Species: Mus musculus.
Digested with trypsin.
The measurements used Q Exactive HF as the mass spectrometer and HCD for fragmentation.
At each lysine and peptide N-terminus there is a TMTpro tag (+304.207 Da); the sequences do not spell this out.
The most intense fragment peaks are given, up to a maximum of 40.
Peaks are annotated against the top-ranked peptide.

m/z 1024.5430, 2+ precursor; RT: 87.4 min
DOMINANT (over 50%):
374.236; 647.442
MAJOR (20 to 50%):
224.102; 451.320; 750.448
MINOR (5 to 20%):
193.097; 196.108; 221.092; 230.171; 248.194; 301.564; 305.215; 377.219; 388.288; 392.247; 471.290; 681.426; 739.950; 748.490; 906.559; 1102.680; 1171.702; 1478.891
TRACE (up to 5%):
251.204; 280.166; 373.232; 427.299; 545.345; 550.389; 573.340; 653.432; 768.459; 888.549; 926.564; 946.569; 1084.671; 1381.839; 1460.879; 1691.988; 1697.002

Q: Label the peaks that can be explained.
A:
305.215: intact tag
451.320: y_1
471.290: b_2-H3PO4
550.389: y_2
647.442: y_3
681.426: b_4-H3PO4
739.950: y_12-H3PO4 2+
748.490: y_4
888.549: y_6-H2O
906.559: y_6
1084.671: y_8-H2O
1102.680: y_8
1171.702: y_9-H3PO4
1381.839: y_11-H3PO4
1478.891: y_12-H3PO4

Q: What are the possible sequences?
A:
- S[Phospho]PPLS[Phospho]PVGTTPVK - 98%

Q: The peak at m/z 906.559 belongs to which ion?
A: The identity of the m/z 906.559 peak is y_6: the last 6 residues (GTTPVK), charge 1+.

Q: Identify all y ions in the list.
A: y1, y2, y3, y4, y6 and y8.

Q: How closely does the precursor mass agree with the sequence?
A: The calculated m/z is 1024.5399, so the error is +3.0 ppm.

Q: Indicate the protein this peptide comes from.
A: Ashwin (Q922M7), residues 189 to 201.